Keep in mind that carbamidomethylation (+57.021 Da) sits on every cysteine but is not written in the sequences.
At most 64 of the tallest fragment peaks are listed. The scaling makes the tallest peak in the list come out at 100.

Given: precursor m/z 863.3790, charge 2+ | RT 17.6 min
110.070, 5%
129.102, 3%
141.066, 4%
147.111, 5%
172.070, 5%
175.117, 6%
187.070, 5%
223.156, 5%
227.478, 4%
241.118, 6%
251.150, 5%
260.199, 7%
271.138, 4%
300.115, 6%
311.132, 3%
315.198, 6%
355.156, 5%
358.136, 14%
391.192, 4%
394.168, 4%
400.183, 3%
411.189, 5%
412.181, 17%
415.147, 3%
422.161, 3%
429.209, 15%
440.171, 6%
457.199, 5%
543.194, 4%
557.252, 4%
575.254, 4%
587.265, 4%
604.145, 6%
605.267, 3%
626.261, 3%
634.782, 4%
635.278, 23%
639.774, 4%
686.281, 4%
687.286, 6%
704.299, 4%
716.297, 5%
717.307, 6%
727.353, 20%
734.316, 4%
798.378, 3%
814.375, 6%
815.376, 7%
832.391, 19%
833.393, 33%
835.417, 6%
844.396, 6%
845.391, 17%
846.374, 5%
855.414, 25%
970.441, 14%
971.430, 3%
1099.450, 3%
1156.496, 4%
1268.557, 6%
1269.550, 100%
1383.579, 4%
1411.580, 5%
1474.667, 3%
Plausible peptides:
1. GENGVP[+15.9949]GEDGAP[+15.9949]GPMGPR, 0.55
2. GENGVP[+15.9949]GEDGAPGPMGP[+15.9949]R, 0.15
3. GENGVP[+15.9949]GEDGAPGPM[+15.9949]GPR, 0.10
The doubt is over which residue is modified.
From protein: Collagen alpha-1(III) chain (COL3A1, P04258)
Species: Bos taurus
Neutral mass: 1724.743 Da
Assignments, taking the likeliest candidate:
175.117: y1
727.353: y7
798.378: y8
855.414: y9
970.441: y10
1156.496: y12
1269.550: y13
635.278: y13 2+
187.070: b2
358.136: b4
457.199: b5
440.171: b5-NH3
429.209: a5
172.070: int. NG
271.138: int. NGV
400.183: int. ENGV
415.147: int. P[+15.9949]GED

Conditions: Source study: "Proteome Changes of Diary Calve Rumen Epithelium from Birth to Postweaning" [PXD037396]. organism=Bos taurus. For digestion, trypsin was used. Tandem mass spectra were obtained on Q Exactive HF by means of HCD fragmentation.